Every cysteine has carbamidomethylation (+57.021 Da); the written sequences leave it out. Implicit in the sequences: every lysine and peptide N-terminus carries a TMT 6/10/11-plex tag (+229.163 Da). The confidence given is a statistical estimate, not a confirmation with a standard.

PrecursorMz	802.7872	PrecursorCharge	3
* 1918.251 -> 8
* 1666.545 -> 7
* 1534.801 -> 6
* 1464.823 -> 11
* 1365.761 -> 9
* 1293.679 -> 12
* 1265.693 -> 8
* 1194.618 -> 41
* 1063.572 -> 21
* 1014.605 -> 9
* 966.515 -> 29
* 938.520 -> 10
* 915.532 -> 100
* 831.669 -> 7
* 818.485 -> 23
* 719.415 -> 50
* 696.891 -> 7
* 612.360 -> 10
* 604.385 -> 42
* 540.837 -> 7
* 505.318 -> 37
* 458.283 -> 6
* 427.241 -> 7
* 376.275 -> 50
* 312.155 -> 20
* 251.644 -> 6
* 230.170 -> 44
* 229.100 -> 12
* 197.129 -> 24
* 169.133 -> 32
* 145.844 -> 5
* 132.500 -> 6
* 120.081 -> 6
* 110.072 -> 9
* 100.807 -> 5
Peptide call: RPEGPAEPMVVVPVDVEK (0.99)
Modifications: only the fixed ones | Chemical formula: C102[13C]8H182N24[15N]2O31S | Monoisotopic mass: 2405.3394 Da | Mass error: +0.1 ppm | Intensity explained: 85% | Backbone bonds with an ion: 12 of 17 | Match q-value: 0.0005 | Observed mass: 2405.340 Da | Stretches of unproven order: R1-E3, G4-E7
What each peak is: y6 at 915.532, y1 at 376.275, y4 at 719.415, whole tag at 230.170, y3 at 604.385, b9 at 1194.618, y2 at 505.318, internal VP-CO at 169.133, b7 at 966.515, internal VP at 197.129, y5 at 818.485, b8 at 1063.572, internal PVD at 312.155, b10 at 1293.679, internal PM at 229.100, b3 at 612.360, a7 at 938.520, y7 at 1014.605, a10 at 1265.693, b11²⁺ at 696.891

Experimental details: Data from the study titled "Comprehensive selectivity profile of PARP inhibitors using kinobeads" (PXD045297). The origin of the sample is Homo sapiens. Conditions of this sample: material: lysate mix of HEK293, K-562, HepG2 cells and placenta; method: kinobeads pull-down, TMT labelled. Digest: trypsin.